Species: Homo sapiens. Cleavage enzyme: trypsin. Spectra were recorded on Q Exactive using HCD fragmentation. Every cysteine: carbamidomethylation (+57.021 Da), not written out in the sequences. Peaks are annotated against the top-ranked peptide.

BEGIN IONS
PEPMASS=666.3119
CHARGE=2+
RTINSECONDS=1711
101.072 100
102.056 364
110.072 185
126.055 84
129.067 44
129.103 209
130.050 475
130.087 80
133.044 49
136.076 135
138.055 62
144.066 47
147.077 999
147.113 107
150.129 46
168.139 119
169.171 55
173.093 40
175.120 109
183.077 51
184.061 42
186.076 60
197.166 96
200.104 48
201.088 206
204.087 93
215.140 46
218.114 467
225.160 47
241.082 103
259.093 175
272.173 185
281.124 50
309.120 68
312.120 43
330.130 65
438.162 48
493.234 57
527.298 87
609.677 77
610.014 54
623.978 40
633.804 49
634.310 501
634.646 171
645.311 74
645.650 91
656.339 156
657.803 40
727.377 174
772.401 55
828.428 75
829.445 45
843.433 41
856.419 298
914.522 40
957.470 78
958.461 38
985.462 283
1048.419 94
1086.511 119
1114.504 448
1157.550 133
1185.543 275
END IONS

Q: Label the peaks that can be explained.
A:
immonium Q 101.07
immonium E 102.06
y1-H2O 129.07
y1-NH3 130.05
y1 147.08
y2-H2O 200.10
y2-NH3 201.09
y2 218.11
internal-EE-H2O 241.08
internal-EE 259.09
y3-NH3 330.13
b8(2+) 493.23
b4 527.30
b5 656.34
b6 727.38
a7 828.43
b7 856.42
a8 957.47
b8 985.46
a9 1086.51
b9 1114.50
a10 1157.55
b10 1185.54

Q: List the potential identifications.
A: RQLEEAEEEAQ
Assignment confidence: very high, 99%
Could also be: none

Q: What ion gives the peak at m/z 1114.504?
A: It is b9 at m/z 1114.504: the first 9 residues (RQLEEAEEE), charge 1+.

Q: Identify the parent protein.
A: Myosin-9 (MYH9, P35579), residues 1877 to 1887.